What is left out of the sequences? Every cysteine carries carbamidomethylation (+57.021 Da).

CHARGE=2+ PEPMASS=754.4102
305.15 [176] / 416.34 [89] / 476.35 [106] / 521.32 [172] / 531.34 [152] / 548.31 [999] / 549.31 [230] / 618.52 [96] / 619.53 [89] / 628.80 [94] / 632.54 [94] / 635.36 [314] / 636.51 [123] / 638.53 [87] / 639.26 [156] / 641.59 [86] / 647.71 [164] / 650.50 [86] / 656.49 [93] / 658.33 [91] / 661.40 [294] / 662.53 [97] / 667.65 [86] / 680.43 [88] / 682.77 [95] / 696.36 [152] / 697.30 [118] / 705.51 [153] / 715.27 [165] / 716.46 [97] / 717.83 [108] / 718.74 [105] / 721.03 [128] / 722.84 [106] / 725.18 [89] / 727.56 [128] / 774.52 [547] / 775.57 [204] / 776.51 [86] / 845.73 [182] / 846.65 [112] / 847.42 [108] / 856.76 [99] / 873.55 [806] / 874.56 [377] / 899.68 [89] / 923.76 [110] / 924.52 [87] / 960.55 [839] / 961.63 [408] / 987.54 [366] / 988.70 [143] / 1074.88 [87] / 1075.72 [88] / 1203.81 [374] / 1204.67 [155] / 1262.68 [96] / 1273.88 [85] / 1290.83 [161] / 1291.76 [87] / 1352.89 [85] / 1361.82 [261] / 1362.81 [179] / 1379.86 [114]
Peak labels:
  305.15 y(3)
  416.34 b(3)-NH3 or y(4)-H2O
  521.32 y(5)
  531.34 b(4)-NH3
  548.31 b(4)
  549.31 b(4) 13C
  635.36 y(6)
  636.51 y(6) 13C
  661.40 b(5)
  662.53 b(5) 13C
  774.52 b(6)
  775.57 b(6) 13C
  873.55 b(7)
  874.56 b(7) 13C
  960.55 y(9)
  961.63 y(9) 13C
  987.54 b(8)
  988.70 b(8) 13C
  1075.72 y(10)
  1203.81 b(10)
  1204.67 b(10) 13C
  1262.68 a(11)
  1290.83 b(11)
  1291.76 b(11) 13C
  1361.82 b(12)
  1362.81 b(12) 13C
Hits:
#1 RYLDLLVNSESAK	confident
Formula: C66H110N18O22; Theoretical neutral mass: 1506.8042 Da; Precursor error: +1.1 ppm; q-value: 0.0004; Source protein: Lysine--tRNA ligase (lysS, Q4A8F8); Taxon: Mesomycoplasma hyopneumoniae

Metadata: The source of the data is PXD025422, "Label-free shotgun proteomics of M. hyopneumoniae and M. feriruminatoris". Organisms in this study: Mesomycoplasma hyopneumoniae 232 and Mycoplasma feriruminatoris. Sample details: strain: 232; material: cells; medium: Hayflick medium without glucose with 0.5% sodium pyruvate; time: 48 h growth. Protease: trypsin. Measured on LTQ Orbitrap Velos (CID). Fragment tolerance: 0.5 m/z.